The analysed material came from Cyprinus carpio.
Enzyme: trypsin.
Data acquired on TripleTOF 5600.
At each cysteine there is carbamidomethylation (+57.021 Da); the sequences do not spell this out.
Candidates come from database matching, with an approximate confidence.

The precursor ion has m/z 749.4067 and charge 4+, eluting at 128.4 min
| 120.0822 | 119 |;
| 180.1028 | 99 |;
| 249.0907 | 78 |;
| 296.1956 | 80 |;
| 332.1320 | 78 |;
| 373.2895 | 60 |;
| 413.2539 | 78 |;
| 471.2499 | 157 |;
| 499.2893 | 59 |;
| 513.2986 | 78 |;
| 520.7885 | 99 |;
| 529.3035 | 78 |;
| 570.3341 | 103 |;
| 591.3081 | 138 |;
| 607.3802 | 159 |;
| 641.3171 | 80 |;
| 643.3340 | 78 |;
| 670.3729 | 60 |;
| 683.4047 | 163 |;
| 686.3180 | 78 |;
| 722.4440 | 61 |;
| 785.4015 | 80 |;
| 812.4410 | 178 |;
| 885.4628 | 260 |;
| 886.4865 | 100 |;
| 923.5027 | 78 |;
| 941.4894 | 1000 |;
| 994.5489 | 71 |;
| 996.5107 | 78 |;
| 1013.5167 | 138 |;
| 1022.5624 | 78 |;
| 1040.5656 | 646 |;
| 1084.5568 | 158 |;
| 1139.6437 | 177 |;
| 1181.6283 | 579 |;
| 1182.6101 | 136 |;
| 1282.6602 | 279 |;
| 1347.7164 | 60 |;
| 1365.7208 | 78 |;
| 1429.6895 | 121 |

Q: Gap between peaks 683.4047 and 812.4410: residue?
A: The match is glutamate (E): gap 129.0363, residue mass 129.0426.

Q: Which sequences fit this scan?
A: AALKGELEEVVLSLLM(ox)TPAQYDSFLLK [secure]

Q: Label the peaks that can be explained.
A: 607.3802 [y5], 885.4628 [y7 +YD], 1013.5167 [y8 +Q], 1084.5568 [y9 +A], 1181.6283 [y10 +P], 591.3081 [y10 2+], 1282.6602 [y11 +T], 1429.6895 [y12 +M(ox)], 570.3341 [b6], 683.4047 [b7 +L], 812.4410 [b8 +E], 941.4894 [b9 +E], 471.2499 [b9 2+], 1040.5656 [b10 +V], 520.7885 [b10 2+], 1139.6437 [b11 +V], 670.3729 [b13 2+ +LS], 996.5107 [y8-NH3], 1022.5624 [b10-H2O], 249.0907 [internal M(ox)T], 120.0822 [Imm-F]

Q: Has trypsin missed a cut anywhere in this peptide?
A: missed=1; after K4.

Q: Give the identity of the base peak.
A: The identity of the m/z 941.4894 peak is b9: the first 9 residues (AALKGELEE), charge 1+.

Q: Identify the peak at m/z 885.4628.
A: It is y7 at m/z 885.4628: the last 7 residues (YDSFLLK), charge 1+.

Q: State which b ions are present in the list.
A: b6, b7, b8, b9, b10, b11 and b13.